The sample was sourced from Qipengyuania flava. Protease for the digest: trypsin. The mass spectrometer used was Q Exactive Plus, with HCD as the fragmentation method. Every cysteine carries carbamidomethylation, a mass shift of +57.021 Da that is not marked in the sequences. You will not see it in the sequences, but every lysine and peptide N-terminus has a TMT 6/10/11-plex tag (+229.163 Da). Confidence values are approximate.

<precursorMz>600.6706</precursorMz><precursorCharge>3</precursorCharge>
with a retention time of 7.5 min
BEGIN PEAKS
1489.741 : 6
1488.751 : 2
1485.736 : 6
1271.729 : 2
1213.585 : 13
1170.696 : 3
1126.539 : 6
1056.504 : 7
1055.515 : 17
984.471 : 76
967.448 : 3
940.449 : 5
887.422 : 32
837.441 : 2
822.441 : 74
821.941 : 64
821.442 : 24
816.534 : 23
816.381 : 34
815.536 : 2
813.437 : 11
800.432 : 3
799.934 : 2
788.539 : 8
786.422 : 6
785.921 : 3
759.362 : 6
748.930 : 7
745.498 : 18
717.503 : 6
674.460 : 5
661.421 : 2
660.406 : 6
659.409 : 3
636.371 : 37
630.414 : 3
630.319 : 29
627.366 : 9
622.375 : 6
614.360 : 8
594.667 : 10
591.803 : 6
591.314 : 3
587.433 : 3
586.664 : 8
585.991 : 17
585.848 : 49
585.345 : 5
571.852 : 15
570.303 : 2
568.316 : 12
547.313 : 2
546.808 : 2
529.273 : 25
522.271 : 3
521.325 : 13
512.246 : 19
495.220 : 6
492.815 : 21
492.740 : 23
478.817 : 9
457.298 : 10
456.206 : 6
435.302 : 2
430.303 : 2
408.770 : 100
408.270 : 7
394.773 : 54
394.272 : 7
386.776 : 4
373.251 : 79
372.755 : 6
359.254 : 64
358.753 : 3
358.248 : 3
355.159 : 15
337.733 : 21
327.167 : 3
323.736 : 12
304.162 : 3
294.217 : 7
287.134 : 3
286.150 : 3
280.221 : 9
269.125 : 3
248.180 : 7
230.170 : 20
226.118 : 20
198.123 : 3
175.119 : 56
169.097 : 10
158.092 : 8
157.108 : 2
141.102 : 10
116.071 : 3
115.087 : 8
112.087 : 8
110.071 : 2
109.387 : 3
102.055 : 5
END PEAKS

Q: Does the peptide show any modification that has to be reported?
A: Nope.

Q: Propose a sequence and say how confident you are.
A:
1) KSAAPAGETPQER - almost certain, 99%

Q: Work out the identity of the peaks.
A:
- 102.055: immonium E
- 112.087: immonium R-NH3
- 141.102: internal AP-CO
- 157.108: y_1-H2O
- 158.092: y_1-NH3
- 169.097: internal AP
- 175.119: y_1
- 198.123: internal PQ-CO
- 226.118: internal PQ
- 230.170: intact tag
- 286.150: y_2-H2O
- 287.134: y_2-NH3
- 294.217: b_1++
- 304.162: y_2
- 327.167: internal TPQ
- 337.733: b_2++
- 355.159: internal PQE
- 373.251: b_3++
- 408.770: b_4++
- 456.206: internal ETPQ
- 457.298: b_5++
- 492.740: y_9++
- 492.815: b_6++
- 512.246: y_4-NH3
- 521.325: b_7++
- 529.273: y_4
- 585.848: b_8++
- 587.433: b_1
- 594.667: prec-H2O+++
- 627.366: b_9-H2O++
- 630.319: y_5
- 636.371: b_9++
- 674.460: b_2
- 717.503: a_3
- 745.498: b_3
- 748.930: b_11++
- 759.362: y_6
- 788.539: a_4
- 813.437: b_12++
- 816.381: y_7
- 816.534: b_4
- 887.422: y_8
- 967.448: y_9-NH3
- 984.471: y_9
- 1055.515: y_10
- 1126.539: y_11
- 1170.696: b_8
- 1213.585: y_12
- 1271.729: b_9

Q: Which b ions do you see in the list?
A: b1, b2, b3, b4, b5, b6, b7, b8, b9, b11 and b12.

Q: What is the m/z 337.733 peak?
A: What appears at m/z 337.733 is b_2++, namely the first 2 residues (KS), charge 2+.

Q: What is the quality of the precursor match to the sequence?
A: The error is -2.4 ppm relative to the theoretical m/z of 600.6720.

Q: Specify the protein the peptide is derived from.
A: Translation initiation factor IF-2 (infB, A0A5P6NE45), residues 81 to 93.